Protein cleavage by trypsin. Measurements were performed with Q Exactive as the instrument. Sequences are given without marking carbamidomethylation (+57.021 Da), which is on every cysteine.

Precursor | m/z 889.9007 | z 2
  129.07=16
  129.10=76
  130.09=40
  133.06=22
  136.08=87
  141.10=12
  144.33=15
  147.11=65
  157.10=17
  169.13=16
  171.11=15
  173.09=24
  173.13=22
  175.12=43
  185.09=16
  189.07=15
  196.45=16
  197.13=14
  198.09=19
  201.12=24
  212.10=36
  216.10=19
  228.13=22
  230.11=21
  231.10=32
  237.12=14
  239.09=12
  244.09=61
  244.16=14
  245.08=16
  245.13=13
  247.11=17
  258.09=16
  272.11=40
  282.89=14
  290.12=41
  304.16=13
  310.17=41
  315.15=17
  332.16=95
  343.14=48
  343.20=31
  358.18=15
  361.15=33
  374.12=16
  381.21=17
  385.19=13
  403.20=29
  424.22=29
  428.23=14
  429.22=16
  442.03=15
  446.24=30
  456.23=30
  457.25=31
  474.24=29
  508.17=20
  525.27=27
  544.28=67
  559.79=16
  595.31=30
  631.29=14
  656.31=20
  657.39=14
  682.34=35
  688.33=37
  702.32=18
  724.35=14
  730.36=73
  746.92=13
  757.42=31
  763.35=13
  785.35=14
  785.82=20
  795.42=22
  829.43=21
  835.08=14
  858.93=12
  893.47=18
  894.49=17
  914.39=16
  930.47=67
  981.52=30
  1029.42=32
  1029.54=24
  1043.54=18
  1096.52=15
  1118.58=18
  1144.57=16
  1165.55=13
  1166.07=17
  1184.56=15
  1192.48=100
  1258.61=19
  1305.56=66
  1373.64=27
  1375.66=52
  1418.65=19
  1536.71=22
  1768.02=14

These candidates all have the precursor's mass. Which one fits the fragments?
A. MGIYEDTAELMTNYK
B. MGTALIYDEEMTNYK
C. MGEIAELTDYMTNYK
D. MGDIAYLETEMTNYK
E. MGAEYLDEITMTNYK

B, that is, MGTALIYDEEMTNYK.

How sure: confident, 99%
Peak labels:
- 1192.48: y9
- 136.08: immonium Y
- 129.10: y1-H2O
- 1305.56: y10
- 147.11: y1
- 343.14: b4-H2O
- 290.12: b3
- 310.17: y2
- 130.09: y1-NH3
- 272.11: b3-H2O
- 212.10: internal GTA-H2O
- 361.15: b4
- 1029.42: y8
- 343.20: internal GTAL
- 456.23: b5-H2O
- 446.24: a5
- 424.22: y3
- 474.24: b5
- 525.27: y4
- 230.11: internal GTA
- 656.31: y5
- 1418.65: y11
- 374.12: internal DEE
- 914.39: y7
- 189.07: b2
- 785.35: y6